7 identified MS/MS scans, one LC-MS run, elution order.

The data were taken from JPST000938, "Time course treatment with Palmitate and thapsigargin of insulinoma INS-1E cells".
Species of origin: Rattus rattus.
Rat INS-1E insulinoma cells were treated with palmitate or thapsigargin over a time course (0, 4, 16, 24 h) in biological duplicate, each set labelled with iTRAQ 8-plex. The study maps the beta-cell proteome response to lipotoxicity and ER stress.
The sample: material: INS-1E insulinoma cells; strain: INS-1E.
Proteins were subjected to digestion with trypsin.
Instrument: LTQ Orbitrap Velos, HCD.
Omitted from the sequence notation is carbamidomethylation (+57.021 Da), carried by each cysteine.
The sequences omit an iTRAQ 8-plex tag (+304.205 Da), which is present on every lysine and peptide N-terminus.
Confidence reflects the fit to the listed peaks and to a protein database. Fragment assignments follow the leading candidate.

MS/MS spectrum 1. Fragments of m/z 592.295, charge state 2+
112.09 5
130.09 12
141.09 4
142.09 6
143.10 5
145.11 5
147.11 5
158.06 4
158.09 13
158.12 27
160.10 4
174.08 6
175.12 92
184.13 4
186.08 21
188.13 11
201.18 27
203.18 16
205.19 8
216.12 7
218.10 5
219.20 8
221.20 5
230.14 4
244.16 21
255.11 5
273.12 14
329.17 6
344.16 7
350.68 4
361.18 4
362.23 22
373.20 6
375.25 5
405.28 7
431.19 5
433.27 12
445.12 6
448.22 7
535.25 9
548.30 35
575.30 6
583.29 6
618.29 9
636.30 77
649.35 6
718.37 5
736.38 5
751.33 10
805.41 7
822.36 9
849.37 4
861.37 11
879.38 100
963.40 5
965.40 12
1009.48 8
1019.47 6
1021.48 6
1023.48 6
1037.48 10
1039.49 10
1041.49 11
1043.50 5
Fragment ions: y1 = 175.12; y3 = 361.18; y4 = 448.22; y5 = 535.25; y6 = 636.30; y7 = 751.33; y8 = 822.36; b1 = 362.23; b2 = 433.27; b3 = 548.30; b4 = 649.35; b5 = 736.38; b8 = 1009.48; y1-NH3 = 158.09; y2-NH3 = 273.12; y3-NH3 = 344.16; y4-NH3 = 431.19; y6-H2O = 618.29; b5-H2O = 718.37; b6-H2O = 805.41; a2 = 405.28; p-H2O^2 = 583.29; Imm-R-NH3 = 112.09
Rank 1: GADTSSADR (99%)
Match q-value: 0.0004

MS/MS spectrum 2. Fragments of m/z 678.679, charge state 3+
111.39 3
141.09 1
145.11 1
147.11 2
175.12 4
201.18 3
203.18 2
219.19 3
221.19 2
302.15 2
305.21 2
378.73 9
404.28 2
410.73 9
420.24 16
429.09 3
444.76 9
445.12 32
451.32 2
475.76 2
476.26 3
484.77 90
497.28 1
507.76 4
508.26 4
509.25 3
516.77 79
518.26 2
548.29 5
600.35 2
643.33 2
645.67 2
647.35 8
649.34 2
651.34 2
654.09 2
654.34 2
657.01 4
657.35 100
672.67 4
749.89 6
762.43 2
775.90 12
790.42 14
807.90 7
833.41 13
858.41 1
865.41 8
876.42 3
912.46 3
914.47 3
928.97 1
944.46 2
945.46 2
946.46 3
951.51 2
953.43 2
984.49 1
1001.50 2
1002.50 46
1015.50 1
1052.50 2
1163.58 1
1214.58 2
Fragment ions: y1 = 175.12; y7^2 = 410.73; y9^2 = 516.77; y15^2 = 807.90; b1 = 420.24; b3 = 548.29; b5 = 790.42; b7 = 1002.50; b9 = 1214.58; y3-NH3 = 302.15; y6-CH4SO = 600.35; y7-CH4SO^2 = 378.73; y9-NH3 = 1015.50; y9-CH4SO^2 = 484.77; y9-H2O^2 = 507.76; y9-NH3^2 = 508.26; y15-CH4SO^2 = 775.90; b7-H2O = 984.49; a5 = 762.43; p-CH4SO^3 = 657.35; p-H2O^3 = 672.67; intact tag = 305.21
Rank 1: DGAELPDPDRM[Oxidation]VVSGR (90%)
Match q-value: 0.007

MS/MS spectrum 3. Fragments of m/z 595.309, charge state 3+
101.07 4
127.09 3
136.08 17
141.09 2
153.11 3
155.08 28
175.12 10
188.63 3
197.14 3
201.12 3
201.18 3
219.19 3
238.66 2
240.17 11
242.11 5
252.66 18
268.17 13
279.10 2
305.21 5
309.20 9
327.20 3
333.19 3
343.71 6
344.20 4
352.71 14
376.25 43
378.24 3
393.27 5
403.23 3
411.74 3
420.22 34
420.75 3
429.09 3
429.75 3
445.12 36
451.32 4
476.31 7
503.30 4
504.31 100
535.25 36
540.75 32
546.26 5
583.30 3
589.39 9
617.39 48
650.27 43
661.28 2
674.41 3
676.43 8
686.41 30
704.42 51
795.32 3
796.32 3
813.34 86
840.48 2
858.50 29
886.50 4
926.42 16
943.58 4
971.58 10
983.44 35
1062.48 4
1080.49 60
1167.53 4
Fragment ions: y1 = 175.12; y3 = 333.19; y4 = 420.22; y5 = 535.25; y6 = 650.27; y7 = 813.34; y8 = 926.42; y9 = 983.44; y10 = 1080.49; y10^2 = 540.75; y11 = 1167.53; b1 = 376.25; b2 = 504.31; b3 = 617.39; b4 = 704.42; b6 = 858.50; b7 = 971.58; y7-H2O = 795.32; y7-NH3 = 796.32; y10-H2O = 1062.48; b4-H2O = 686.41; b6-H2O = 840.48; a2 = 476.31; a3 = 589.39; a4 = 676.43; a7 = 943.58; int PG-CO = 127.09; int PG = 155.08; int LS = 201.12; int SPG = 242.11; int PGI = 268.17; int YD = 279.10; int PGIYD = 546.26; int PGIYDD = 661.28; Imm-Q = 101.07; Imm-Y = 136.08; intact tag = 305.21
Rank 1: AQLSPGIYDDSSAR (99%)
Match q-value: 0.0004

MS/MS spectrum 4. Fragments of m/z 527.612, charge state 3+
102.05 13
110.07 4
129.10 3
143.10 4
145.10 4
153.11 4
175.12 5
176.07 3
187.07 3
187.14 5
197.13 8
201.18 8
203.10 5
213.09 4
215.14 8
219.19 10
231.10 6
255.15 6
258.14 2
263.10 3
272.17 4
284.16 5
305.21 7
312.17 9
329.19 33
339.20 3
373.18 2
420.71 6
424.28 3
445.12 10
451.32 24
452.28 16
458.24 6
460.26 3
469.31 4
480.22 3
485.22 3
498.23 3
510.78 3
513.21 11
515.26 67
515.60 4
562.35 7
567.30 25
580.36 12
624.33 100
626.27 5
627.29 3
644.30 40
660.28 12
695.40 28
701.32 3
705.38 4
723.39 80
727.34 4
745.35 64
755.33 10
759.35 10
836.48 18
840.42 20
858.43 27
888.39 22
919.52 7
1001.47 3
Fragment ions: y1 = 175.12; y2 = 272.17; y3 = 329.19; y4 = 458.24; y5 = 515.26; y6 = 644.30; y7 = 745.35; y7^2 = 373.18; y8 = 858.43; b1 = 452.28; b2 = 567.30; b3 = 624.33; b4 = 723.39; b5 = 836.48; y2-NH3 = 255.15; y3-NH3 = 312.17; y5-NH3 = 498.23; y7-H2O = 727.34; y8-H2O = 840.42; y8-H2O^2 = 420.71; b4-H2O = 705.38; b6-H2O = 919.52; a1 = 424.28; a4 = 695.40; int EG = 187.07; int LT-CO = 187.14; int LT-H2O = 197.13; int TE-CO = 203.10; int TE-H2O = 213.09; int LT = 215.14; int TE = 231.10; Imm-E = 102.05; intact tag = 305.21
Rank 1: FDGVLTEGEGPR (99%)
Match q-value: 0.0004

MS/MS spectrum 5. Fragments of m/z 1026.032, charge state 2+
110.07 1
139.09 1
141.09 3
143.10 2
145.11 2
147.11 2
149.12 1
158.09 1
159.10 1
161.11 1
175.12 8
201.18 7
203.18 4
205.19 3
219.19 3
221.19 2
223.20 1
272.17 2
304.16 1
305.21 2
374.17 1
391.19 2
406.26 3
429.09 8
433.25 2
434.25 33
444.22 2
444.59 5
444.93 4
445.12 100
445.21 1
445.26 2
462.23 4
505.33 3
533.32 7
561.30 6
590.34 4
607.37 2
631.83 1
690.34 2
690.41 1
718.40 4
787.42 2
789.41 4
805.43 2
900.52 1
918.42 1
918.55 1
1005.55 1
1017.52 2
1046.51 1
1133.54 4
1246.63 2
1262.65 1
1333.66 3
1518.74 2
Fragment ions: y1 = 175.12; y2 = 304.16; y3 = 391.19; y4 = 462.23; y5 = 561.30; y6 = 690.34; y7 = 789.41; y9 = 1046.51; y10 = 1133.54; y11 = 1246.63; y12 = 1333.66; y14 = 1518.74; b1 = 434.25; b2 = 533.32; b3 = 590.34; b4 = 718.40; b5 = 805.43; b7 = 1005.55; b9 = 1262.65; y1-NH3 = 158.09; y3-NH3 = 374.17; y4-H2O = 444.22; b5-H2O = 787.42; a1 = 406.26; a2 = 505.33; a4 = 690.41; p-NH3^2 = 1017.52; intact tag = 305.21
Rank 1: EVGQSLSQEVEVASER (99%)
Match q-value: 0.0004

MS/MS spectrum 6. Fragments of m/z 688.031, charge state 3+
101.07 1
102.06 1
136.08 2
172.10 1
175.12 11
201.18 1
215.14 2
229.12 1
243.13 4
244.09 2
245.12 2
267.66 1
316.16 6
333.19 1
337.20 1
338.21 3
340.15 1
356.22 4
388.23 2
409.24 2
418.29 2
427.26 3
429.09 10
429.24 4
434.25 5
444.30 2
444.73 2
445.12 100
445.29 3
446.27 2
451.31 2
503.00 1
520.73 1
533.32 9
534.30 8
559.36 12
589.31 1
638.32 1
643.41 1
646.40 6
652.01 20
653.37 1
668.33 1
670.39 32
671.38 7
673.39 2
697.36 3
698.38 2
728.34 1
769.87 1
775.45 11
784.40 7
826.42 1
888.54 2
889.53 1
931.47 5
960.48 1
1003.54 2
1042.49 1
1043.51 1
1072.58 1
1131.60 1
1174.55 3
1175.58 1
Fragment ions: y1 = 175.12; y4 = 534.30; y4^2 = 267.66; y5 = 697.36; y6 = 784.40; y7 = 931.47; y9 = 1174.55; b1 = 434.25; b2 = 533.32; b3 = 646.40; b4 = 775.45; b5 = 888.54; b6 = 1003.54; b7 = 1131.60; y8-NH3 = 1042.49; int IEI-H2O = 338.21; int IEI = 356.22; Imm-Q = 101.07; Imm-E = 102.06; Imm-Y = 136.08; b5 iso1 = 889.53; y8-NH3 iso1 = 1043.51; y9 iso1 = 1175.58
Rank 1: EVIEIDQFSYPVYR (99%)
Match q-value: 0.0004

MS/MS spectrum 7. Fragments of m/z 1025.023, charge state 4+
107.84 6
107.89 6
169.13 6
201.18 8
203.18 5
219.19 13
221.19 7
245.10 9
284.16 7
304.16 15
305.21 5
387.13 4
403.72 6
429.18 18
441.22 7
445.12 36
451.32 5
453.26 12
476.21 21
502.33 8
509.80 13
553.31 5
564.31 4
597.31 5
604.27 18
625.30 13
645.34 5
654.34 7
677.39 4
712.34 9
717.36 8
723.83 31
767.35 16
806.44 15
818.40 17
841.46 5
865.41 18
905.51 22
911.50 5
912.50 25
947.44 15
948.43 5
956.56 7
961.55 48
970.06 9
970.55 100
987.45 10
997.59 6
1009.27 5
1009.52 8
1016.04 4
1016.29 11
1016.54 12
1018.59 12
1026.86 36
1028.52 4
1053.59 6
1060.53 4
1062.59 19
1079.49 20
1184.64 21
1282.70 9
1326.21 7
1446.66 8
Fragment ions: y2 = 304.16; y4 = 476.21; y5 = 604.27; y6 = 717.36; y7 = 818.40; y8 = 947.44; y9 = 1060.53; y12 = 1446.66; y12^2 = 723.83; y13^2 = 767.35; y15^2 = 865.41; y17^2 = 987.45; y19^2 = 1079.49; b2 = 564.31; b3 = 677.39; b4 = 806.44; b5 = 905.51; b6 = 1018.59; b12^2 = 970.55; b14^2 = 1062.59; b16^2 = 1184.64; b18^2 = 1282.70; b19^2 = 1326.21; b12-H2O^2 = 961.55; b14-H2O^2 = 1053.59; int PM[Oxidation] = 245.10; int PVS = 284.16; int PEC = 387.13; int PSPM[Oxidation] = 429.18; int PM[Oxidation]PV = 441.22; int PSPM[Oxidation]PV = 625.30; intact tag = 305.21; y8 iso1 = 948.43
Rank 1: CVLEVISDSLSKPSPM[Oxidation]PVSPECLETLQGDER (99%)
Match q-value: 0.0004